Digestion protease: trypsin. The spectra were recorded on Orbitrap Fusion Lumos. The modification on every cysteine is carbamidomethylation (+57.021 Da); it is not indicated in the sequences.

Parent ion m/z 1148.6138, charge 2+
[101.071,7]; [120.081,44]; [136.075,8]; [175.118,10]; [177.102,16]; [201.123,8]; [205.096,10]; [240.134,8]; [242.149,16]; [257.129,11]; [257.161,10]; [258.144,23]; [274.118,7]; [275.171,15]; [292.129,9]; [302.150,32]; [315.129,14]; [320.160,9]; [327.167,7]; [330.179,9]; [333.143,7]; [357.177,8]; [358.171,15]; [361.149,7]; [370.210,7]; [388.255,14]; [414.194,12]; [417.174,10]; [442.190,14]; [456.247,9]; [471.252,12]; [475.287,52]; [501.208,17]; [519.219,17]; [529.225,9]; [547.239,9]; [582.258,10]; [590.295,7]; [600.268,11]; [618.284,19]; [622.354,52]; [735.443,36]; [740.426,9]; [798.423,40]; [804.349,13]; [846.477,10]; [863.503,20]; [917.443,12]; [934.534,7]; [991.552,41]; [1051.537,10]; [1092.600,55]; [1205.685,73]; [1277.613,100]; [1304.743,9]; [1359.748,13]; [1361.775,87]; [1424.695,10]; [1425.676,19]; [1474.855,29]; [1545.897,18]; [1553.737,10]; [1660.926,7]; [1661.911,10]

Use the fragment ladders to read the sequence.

The 2+ precursor at m/z 1148.6138 corresponds to a neutral mass of 2295.213 Da.

Take water plus a proton (19.018) as the start and read the y series from the C-terminus:
y2 275.171: +256.153 = maybe K + Q; order not shown
y3 388.255: +113.084 = L/I
y4 475.287: +87.032 = S
y5 622.354: +147.067 = F
y6 735.443: +113.089 = L/I
y7 863.503: +128.060 = Q
y8 934.534: +71.031 = A
y9 991.552: +57.018 = G
y10 1092.600: +101.048 = T
y11 1205.685: +113.085 = L/I
y12 1304.743: +99.058 = V
y13 1361.775: +57.032 = G
y14 1474.855: +113.080 = L/I
y15 1545.897: +71.042 = A
y16 1660.926: +115.029 = D
Gap between the last y ion and the whole peptide (MH+): 635.29 = a gap of unknown composition

b ions: N-terminus first, starting mass one proton (1.007):
b2 205.096: +204.089 = maybe F + G; order not shown
b3 292.129: +87.033 = S

Joining the ladders at b 292.129 and y 1660.926: 344.17 = a gap of unknown composition

These singly charged ions give only part of the sequence: [gap 204.089]S[gap 344.17]DALGVLTGAQLFSL[gap 256.153]. L is written for L/I.

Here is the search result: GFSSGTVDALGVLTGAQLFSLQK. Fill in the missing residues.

204.089: GF, 204.090 by calculation
344.17: SGTV, 344.170 by calculation
256.153: QK, 256.154 by calculation
Total: 2295.211 Da calculated, 2295.213 Da from the precursor.

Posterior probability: 0.99
Fragment ions: 1361.775 [y13]; 1205.685 [y11]; 1092.600 [y10]; 622.354 [y5]; 475.287 [y4]; 120.081 [imm(F)]; 991.552 [y9]; 735.443 [y6]; 1474.855 [y14]; 258.144 [y2-NH3]; 863.503 [y7]; 618.284 [b7-H2O]; 1545.897 [y15]; 519.219 [b6-H2O]; 242.149 [internal QL]; 177.102 [a2]; 358.171 [internal TGAQ]; 275.171 [y2]; 388.255 [y3]; 804.349 [b9-H2O]; 917.443 [b10-H2O]; 257.161 [y2-H2O]; 846.477 [y7-NH3]; 205.096 [b2]; 1304.743 [y12]; 292.129 [b3]; 357.177 [internal DALG]; 201.123 [internal TV]; 101.071 [imm(Q)]; 361.149 [b4-H2O]; 1660.926 [y16]; 274.118 [b3-H2O]; 370.210 [internal GAQL]; 934.534 [y8]